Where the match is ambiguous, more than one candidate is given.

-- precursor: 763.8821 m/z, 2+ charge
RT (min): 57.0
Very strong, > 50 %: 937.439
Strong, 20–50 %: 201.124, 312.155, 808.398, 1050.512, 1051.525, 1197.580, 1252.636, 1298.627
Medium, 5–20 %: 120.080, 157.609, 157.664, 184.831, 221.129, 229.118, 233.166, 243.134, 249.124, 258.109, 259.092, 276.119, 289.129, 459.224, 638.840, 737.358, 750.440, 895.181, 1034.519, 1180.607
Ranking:
- EVTFLEASRFAQE (confident, 99%)
PTMs: none
Chemical formula: C68H103N17O23
Calculated monoisotopic mass: 1525.7413 Da
Share of listed intensity explained: 71%
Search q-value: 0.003
Stretches of unproven order: E1-V2, S8-F10, Q12-E13
Fragment ions: 120.080 is F immonium; 201.124 is a2; 221.129 is int. TF-CO; 229.118 is b2; 243.134 is int. LE; 249.124 is int. TF; 258.109 is y2-H2O; 259.092 is y2-NH3; 276.119 is y2; 312.155 is b3-H2O; 459.224 is b4-H2O; 737.358 is y6; 808.398 is y7; 937.439 is y8; 1050.512 is y9; 1180.607 is b10; 1197.580 is y10; 1298.627 is y11

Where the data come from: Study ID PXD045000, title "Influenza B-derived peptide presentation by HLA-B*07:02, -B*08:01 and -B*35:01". The sample derives from Homo sapiens. The sample: strain: C1R.B*07:02; material: B-lymphoblastoid cells; genotype: transfected with HLA-B*07:02; treatment: uninfected; extract: HLA class I peptides immunopurified with W6/32 antibody; fraction: pool 4. Protease digestion: not performed. Spectra were acquired on Q Exactive.